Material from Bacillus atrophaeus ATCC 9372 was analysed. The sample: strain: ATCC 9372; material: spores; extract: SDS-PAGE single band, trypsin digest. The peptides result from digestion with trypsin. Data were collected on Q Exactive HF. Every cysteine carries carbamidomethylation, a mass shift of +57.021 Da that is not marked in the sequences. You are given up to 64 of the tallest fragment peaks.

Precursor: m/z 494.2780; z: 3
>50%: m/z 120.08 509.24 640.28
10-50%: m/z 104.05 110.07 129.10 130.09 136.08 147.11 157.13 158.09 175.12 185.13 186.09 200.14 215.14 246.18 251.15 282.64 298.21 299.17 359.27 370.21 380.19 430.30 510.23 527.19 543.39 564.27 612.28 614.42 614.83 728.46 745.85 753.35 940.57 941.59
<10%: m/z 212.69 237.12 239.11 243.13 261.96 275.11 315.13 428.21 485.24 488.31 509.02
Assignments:
104.05: imm(M)
110.07: imm(H)
129.10: y1-H2O+
130.09: y1-NH3+
147.11: y1+
157.13: internal-AL-CO
158.09: internal-NA-CO
185.13: internal-AL
186.09: internal-NA
246.18: y2+
251.15: b2+
298.21: internal-LAI
299.17: internal-INA
359.27: y3+
370.21: internal-NALA
380.19: b3+
430.30: y4+
509.24: b4+
527.19: internal-HEEM
543.39: y5+
612.28: a5+
614.42: y6+
640.28: b5+
728.46: y7+
753.35: b6+
Ranked matches:
1. IHEEMINALAIVK	99%
PTMs: none; Theoretical neutral mass: 1479.8119 Da; Error: +0.2 ppm; Bonds covered: 11 of 12; Source protein: Aspartate ammonia-lyase (BATR1942_10070, A0ABM5LYH3); Stretches of unproven order: I1-H2